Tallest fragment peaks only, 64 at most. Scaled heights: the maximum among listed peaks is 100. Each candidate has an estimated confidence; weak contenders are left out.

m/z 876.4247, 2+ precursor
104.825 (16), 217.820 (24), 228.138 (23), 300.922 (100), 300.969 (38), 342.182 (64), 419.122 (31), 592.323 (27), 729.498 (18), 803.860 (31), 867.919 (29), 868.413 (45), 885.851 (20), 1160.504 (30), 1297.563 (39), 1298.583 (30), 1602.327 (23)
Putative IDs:
- LNNIHTSGHGGMEEQK - high
PTMs: none
Chemical formula: C71H114N24O26S
Precursor error: +16.6 ppm
Matched intensity: 31%
Backbone bonds with an ion: 4 of 15
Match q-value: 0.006
Measured neutral mass: 1750.835 Da
Annotation:
228.138	b2
342.182	b3
592.323	b5
1160.504	y11
1297.563	y12

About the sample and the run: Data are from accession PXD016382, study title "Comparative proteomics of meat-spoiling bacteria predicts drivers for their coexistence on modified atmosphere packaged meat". Recorded for this sample: material: bacterial cells; medium: meat simulation medium; time: exponential growth phase. Protease for the digest: trypsin. Measured on Q Exactive HF-X (HCD).